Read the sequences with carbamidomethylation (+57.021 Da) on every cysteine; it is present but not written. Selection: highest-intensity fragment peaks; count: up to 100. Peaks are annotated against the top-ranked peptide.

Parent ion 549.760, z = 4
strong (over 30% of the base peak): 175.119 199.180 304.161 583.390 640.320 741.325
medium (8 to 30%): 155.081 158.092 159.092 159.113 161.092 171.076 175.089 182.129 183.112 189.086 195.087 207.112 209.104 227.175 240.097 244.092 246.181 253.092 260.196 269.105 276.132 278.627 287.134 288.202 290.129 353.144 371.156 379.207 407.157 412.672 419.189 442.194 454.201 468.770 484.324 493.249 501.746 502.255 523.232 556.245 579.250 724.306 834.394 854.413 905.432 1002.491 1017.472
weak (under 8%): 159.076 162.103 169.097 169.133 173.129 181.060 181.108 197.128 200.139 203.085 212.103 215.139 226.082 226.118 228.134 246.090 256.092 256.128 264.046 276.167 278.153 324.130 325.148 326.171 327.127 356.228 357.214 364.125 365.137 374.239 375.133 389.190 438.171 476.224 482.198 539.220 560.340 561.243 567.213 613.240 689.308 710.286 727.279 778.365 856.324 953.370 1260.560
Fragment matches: 175.119 y1 +R, 304.161 y2 +E, 419.189 y3 +D, 556.245 y4 +H, 278.627 y4++, 741.325 y6 +GQ, 854.413 y7 +I, 1017.472 y8 +Y, 1260.560 y10 +NE, 227.175 b2 +II, 158.092 y1-NH3, 287.134 y2-NH3, 539.220 y4-NH3, 724.306 y6-NH3, 199.180 a2, 256.128 PGT internal, 324.130 DAH internal, 371.156 PGTD internal, 375.133 MNE internal, 407.157 NEY internal, 438.171 GQHD internal, 442.194 PGTDA internal, 579.250 PGTDAH internal
Top hit: IIPGTDAHMNEYIGQHDER
Match confidence: very high, 99%
Other possibilities: none
Elemental formula: C93H142N28O32S | Monoisotopic mass: 2195.0066 Da | Backbone bonds with an ion: 9 of 18 | Protein: Xaa-Pro aminopeptidase 2 (XPNPEP2, O43895) | Protein positions: 70-88 | Organism: Homo sapiens | Observed mass: 2195.011 Da

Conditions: Sample source (organism): Homo sapiens. The sample: material: urinary exosomes. Spectra were acquired by HCD fragmentation.